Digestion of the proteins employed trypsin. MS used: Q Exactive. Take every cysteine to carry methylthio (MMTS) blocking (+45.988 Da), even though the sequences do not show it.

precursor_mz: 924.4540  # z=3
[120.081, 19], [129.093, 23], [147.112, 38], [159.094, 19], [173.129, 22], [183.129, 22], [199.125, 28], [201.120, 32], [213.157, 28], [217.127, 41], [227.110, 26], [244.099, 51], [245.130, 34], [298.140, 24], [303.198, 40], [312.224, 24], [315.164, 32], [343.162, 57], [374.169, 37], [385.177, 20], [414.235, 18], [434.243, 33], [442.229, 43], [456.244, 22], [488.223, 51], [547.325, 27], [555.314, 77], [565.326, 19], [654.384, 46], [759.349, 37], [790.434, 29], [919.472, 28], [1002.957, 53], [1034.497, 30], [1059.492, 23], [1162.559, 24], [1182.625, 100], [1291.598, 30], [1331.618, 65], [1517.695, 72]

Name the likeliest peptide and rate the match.
AGDVVLVIPFENPEEQDEGWLMGVK
Assignment confidence: very high

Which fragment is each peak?
120.08 imm(F), 147.11 y1, 159.09 imm(W), 245.13 internal PF, 303.20 y3, 315.16 a4, 343.16 b4, 374.17 internal PFE, 414.24 a5, 434.24 y4, 442.23 b5, 547.33 y5, 555.31 b6, 654.38 b7, 759.35 y13(2+), 790.43 y7, 919.47 y8, 1002.96 y17(2+), 1034.50 y9, 1059.49 y18(2+), 1162.56 y10, 1291.60 y11, 1517.70 y13

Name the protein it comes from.
Myc box-dependent-interacting protein 1 (BIN1, A0A8V0ZE73), residues 525 to 549; number of other genes with the same peptide: 1.

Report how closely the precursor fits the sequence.
Referenced to the computed m/z of 924.4581, the error is -4.4 ppm.